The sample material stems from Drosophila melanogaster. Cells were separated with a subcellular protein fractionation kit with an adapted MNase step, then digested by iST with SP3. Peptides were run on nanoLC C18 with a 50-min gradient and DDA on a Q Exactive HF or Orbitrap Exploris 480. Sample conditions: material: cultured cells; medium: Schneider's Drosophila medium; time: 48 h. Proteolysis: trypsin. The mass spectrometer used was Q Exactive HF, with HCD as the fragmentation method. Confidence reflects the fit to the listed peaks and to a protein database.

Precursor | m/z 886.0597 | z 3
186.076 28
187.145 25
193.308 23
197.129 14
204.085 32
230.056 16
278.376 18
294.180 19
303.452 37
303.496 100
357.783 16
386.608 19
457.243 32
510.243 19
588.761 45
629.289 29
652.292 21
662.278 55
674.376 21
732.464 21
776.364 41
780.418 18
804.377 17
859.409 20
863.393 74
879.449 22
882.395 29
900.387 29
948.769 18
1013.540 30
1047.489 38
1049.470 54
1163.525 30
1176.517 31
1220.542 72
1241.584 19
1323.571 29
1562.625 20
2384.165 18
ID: DVYHHTFFEM[Oxidation]LGNWSFGDYFK
P(correct): 99%
PTMs: oxidation on M10
Elemental formula: C127H162N28O34S
Calculated mass: 2655.1529 Da
Error: +1.6 ppm
Backbone bonds with an ion: 13 of 20
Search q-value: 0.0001
Observed mass: 2655.157 Da
Fragment annotation: 294.180: y2, 457.243: y3, 588.761: b9^2, 629.289: y5, 652.292: b5, 662.278: b10^2, 776.364: y6, 863.393: y7, 882.395: b7-18, 900.387: b7, 1047.489: b8, 1049.470: y8, 1163.525: y9, 1176.517: b9, 1220.542: y10, 1323.571: b10